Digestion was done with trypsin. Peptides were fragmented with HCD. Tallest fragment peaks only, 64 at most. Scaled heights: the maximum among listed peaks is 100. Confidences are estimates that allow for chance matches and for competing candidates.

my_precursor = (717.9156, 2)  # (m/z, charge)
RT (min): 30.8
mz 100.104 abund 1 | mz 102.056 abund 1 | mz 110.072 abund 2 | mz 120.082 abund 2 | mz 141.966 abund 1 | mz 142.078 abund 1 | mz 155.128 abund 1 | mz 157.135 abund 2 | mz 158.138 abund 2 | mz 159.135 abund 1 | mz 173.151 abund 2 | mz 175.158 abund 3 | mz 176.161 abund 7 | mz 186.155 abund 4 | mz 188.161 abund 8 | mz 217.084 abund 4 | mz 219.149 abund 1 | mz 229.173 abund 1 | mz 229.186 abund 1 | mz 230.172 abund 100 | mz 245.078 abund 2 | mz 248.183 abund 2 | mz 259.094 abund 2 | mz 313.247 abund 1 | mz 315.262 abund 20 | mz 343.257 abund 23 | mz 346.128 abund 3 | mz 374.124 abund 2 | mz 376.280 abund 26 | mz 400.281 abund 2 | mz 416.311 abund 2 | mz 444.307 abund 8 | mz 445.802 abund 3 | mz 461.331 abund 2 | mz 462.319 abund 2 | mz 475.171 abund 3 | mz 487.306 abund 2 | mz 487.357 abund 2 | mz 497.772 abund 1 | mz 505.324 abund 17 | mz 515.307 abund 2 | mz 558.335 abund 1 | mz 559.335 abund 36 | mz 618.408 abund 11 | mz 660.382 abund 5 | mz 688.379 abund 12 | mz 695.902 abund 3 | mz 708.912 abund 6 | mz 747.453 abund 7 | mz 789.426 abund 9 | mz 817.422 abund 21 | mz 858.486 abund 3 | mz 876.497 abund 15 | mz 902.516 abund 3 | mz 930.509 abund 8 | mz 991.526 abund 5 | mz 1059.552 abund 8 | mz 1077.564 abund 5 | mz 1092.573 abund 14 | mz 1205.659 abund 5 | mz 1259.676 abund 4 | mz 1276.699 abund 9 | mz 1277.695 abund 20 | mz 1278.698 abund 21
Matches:
* [TMT6plex]-LTDEEIEK[TMT6plex] 0.99
Formula: C57[13C]8H109N11[15N]2O22 | Calculated mass: 1433.8019 Da | Mass error: +10.3 ppm | Matched intensity: 74% | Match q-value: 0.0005 | Precursor neutral mass: 1433.817 Da | Stretches of unproven order: none
Interpreted peaks: 230.17 = intact tag, 559.34 = b3, 376.28 = y1, 343.26 = b1, 817.42 = b5, 315.26 = a1, 505.32 = y2, 876.50 = y5, 1092.57 = y7, 688.38 = b4, 618.41 = y3, 789.43 = a5, 1059.55 = b7, 444.31 = b2, 930.51 = b6, 747.45 = y4, 708.91 = precursor-H2O²⁺, 991.53 = y6, 660.38 = a4, 217.08 = internal TD, 475.17 = internal TDEE, 346.13 = internal TDE, 902.52 = a6, 858.49 = y5-H2O, 416.31 = a2, 245.08 = internal DE, 259.09 = internal EE, 374.12 = internal DEE, 102.06 = Imm-E